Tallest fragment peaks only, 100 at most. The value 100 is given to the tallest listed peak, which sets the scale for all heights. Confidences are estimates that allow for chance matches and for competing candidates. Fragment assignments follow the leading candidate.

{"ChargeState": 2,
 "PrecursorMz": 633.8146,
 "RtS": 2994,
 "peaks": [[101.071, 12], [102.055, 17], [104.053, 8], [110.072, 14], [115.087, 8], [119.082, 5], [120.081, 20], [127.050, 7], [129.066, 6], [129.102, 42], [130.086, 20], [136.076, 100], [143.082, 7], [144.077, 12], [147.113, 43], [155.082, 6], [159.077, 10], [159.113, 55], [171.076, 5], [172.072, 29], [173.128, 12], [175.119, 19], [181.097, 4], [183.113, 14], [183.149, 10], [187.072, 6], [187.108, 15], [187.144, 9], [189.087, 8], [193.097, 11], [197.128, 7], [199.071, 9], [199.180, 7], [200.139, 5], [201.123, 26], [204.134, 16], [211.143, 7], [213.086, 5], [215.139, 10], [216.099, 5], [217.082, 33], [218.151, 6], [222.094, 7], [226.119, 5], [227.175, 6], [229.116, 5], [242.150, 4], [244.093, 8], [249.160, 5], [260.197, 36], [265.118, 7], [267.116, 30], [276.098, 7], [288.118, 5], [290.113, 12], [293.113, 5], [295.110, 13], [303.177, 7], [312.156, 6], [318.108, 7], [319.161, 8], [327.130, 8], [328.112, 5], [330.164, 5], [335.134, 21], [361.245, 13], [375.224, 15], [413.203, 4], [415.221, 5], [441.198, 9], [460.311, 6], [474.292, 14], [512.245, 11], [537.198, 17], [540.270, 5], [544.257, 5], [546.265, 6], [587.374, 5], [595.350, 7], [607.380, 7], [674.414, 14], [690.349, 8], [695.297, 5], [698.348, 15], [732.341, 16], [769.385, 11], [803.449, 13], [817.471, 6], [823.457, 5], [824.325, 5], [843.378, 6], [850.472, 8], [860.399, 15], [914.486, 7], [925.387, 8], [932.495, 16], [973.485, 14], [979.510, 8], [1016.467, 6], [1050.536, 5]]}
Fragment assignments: 147.11 -> y1 +K; 260.20 -> y2 +I; 375.22 -> y3 +D; 474.29 -> y4 +V; 587.37 -> y5 +I; 674.41 -> y6 +S; 803.45 -> y7 +E; 932.50 -> y8 +E; 172.07 -> b2 +NG; 335.13 -> b3 +Y; 129.10 -> y1-H2O; 130.09 -> y1-NH3; 914.49 -> y8-H2O; 318.11 -> b3-NH3; 144.08 -> a2; 312.16 -> ESI-H2O internal; 330.16 -> ESI internal; 415.22 -> SIVD internal; 102.06 -> imm(E); 136.08 -> imm(Y)
Top candidate: NGYEESIVDIK (99%)
Modifications: none
Calculated monoisotopic mass: 1265.6139 Da
Mass error: +0.6 ppm
Intensity explained: 35%
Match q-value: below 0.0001
Source protein: DNA topoisomerase 1 (Top1, P30189)
Location: 257-267
Organism: Drosophila melanogaster
Order not shown by the fragments: N1-G2

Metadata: The sample derives from Drosophila melanogaster. The digest was prepared with trypsin. Spectra were recorded on Q Exactive using HCD fragmentation.